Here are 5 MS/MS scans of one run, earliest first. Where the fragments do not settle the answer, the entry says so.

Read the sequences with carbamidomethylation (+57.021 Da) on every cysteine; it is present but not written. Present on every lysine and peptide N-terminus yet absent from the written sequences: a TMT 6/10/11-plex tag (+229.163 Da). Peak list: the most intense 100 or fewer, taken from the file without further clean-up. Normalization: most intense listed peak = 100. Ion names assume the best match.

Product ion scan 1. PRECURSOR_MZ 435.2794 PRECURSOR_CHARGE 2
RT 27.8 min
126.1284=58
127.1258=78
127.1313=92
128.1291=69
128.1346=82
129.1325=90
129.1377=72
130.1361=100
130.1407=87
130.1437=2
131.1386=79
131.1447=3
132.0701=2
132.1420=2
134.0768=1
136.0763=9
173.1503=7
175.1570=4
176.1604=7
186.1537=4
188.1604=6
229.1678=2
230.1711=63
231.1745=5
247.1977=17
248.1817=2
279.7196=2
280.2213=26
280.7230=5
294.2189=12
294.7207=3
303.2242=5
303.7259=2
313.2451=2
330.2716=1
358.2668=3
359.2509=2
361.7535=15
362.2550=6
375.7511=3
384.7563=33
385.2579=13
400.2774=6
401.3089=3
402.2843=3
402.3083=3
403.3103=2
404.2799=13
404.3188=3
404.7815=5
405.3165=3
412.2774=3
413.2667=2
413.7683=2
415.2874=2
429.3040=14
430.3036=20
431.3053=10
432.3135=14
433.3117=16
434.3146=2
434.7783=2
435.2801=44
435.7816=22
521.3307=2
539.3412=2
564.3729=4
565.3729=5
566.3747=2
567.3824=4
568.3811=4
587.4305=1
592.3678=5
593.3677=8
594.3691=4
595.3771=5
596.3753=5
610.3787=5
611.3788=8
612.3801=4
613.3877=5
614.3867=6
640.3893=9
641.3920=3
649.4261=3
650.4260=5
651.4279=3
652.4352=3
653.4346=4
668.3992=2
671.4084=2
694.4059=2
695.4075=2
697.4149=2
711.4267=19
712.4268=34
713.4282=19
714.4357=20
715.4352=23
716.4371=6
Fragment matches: -
Sequences that fit: unknown

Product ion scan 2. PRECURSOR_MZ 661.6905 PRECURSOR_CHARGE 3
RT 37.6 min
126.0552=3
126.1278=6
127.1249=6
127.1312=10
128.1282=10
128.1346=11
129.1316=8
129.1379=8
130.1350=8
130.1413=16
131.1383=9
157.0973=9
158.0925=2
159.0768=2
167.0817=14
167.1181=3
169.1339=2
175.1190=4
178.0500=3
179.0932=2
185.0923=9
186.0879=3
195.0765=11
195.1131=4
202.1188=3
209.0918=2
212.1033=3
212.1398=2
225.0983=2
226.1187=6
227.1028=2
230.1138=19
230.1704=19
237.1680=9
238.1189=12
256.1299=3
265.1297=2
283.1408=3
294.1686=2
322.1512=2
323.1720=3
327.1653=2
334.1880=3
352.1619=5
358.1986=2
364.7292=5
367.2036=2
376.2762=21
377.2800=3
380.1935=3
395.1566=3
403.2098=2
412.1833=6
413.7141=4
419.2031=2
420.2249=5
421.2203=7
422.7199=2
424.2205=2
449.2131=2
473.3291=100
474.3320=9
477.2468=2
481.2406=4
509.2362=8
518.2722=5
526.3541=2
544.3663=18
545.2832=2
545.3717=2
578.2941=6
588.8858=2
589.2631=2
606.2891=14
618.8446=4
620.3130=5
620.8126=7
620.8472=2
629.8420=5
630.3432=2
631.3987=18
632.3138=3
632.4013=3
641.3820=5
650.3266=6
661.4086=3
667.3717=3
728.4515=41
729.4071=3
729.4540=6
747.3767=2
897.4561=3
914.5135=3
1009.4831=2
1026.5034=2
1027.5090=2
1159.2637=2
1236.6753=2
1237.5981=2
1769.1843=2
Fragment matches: -
Sequences that fit: unassigned

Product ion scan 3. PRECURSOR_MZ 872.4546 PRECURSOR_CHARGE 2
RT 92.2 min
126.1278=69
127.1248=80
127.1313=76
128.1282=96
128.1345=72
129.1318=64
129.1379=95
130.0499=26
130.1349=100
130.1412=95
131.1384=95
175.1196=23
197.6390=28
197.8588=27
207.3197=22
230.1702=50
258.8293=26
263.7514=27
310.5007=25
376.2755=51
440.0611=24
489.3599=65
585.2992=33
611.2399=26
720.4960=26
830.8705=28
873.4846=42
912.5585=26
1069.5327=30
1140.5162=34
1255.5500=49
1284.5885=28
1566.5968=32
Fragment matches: -
Sequences that fit: not identified

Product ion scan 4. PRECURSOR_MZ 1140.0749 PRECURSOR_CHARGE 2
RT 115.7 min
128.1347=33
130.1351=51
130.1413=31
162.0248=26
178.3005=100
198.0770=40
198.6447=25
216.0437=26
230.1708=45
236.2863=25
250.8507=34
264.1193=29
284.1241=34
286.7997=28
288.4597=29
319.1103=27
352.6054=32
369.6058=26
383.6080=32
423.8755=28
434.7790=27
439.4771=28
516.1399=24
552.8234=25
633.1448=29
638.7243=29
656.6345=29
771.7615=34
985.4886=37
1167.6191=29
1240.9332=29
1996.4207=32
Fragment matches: -
Sequences that fit: no confident match

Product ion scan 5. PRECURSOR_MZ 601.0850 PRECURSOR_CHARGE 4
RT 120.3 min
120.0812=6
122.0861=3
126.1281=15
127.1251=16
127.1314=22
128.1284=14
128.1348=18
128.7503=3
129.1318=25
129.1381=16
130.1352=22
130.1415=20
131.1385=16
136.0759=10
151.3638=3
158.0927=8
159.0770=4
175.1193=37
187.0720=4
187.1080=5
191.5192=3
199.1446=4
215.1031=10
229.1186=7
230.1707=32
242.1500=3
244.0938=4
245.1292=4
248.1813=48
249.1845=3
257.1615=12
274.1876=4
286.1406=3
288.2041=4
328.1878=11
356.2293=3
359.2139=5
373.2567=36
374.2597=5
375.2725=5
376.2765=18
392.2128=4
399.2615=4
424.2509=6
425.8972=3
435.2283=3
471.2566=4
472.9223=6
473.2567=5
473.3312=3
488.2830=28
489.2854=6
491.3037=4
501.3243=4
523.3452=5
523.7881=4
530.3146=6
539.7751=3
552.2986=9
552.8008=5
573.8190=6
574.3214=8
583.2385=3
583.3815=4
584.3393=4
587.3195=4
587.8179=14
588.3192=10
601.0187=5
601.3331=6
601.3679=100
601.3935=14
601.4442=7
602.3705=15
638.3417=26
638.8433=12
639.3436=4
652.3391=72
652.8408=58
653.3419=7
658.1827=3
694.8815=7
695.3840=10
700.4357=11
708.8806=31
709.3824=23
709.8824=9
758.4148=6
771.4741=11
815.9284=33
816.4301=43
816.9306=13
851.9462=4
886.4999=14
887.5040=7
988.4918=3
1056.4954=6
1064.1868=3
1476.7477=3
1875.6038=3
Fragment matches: -
Sequences that fit: no reliable match

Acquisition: Organism(s): Mus musculus. The sample: material: spinal cord, Triton X-100 insoluble fraction; extract: 0.5% Triton X-100 insoluble fraction. Cleaved with trypsin. Run on Orbitrap Fusion Lumos.